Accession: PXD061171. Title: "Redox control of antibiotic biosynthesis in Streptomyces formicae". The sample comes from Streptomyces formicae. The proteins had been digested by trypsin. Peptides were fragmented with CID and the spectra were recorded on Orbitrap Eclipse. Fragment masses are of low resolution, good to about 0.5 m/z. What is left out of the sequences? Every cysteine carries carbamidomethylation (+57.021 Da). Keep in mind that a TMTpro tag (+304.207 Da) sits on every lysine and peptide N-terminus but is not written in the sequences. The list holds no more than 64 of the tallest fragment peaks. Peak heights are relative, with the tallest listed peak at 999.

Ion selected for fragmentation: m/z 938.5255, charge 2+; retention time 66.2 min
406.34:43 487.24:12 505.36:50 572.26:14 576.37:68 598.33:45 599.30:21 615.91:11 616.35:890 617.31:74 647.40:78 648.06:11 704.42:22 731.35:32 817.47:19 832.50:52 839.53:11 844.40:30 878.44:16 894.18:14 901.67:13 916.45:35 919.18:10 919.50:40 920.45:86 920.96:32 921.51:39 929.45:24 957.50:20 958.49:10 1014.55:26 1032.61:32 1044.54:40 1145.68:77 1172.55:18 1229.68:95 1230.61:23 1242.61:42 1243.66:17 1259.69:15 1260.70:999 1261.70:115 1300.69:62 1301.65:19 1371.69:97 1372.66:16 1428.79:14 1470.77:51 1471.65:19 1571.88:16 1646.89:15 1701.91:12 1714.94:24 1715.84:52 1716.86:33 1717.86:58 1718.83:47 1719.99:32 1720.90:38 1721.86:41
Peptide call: TVAAGQSLLDPATTAR
Estimated probability: 0.99
Chemical formula: C74[13C]7H139N21[15N]2O27
Calculated mass: 1875.0386 Da
Intensity explained: 81%
Precursor neutral mass: 1875.036 Da
Ions assigned: 406.34 is b1 | 505.36 is b2 | 576.37 is b3 | 598.33 is y6-H2O | 616.35 is y6 | 617.31 is y6 isotope | 647.40 is b4 | 704.42 is b5 | 731.35 is y7 | 832.50 is b6 | 844.40 is y8 | 919.50 is b7 | 929.45 is p-H2O^2 | 957.50 is y9 | 958.49 is y9 isotope | 1014.55 is b8-H2O | 1032.61 is b8 | 1044.54 is y10 | 1145.68 is b9 | 1229.68 is y12 | 1230.61 is y12 isotope | 1242.61 is b10-H2O | 1260.70 is b10 | 1261.70 is b10 isotope | 1300.69 is y13 | 1301.65 is y13 isotope | 1371.69 is y14 | 1372.66 is y14 isotope | 1428.79 is b12 | 1470.77 is y15 | 1471.65 is y15 isotope | 1701.91 is b15